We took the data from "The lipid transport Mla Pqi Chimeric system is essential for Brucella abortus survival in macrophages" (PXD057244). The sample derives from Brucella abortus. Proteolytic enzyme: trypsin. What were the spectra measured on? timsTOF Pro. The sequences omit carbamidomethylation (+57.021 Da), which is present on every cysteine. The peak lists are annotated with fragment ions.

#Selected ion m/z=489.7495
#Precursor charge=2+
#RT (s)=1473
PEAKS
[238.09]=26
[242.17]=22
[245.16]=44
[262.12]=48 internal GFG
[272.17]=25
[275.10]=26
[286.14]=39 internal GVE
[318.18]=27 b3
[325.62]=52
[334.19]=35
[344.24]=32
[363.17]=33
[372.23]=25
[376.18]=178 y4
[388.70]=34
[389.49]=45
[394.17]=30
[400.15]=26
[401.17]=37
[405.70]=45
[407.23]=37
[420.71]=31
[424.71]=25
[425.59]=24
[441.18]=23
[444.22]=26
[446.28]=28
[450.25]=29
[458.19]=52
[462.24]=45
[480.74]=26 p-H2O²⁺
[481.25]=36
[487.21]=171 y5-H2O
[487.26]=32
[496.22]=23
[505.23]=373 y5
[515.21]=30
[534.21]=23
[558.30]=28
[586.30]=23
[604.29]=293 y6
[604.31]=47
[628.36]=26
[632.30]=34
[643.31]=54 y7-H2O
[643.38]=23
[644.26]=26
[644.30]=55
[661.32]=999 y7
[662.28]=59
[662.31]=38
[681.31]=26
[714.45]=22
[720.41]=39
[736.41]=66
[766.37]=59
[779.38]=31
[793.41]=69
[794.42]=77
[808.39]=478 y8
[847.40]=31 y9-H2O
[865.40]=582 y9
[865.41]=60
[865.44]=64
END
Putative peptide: LGFGVEGDGK
Posterior probability: 0.99
Other candidates: nothing close
Theoretical neutral mass: 977.4818 Da
Bond coverage: 6 of 9
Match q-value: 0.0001
Organism: Brucella abortus
Precursor neutral mass: 977.484 Da
Residues the ladder does not order: G7-K10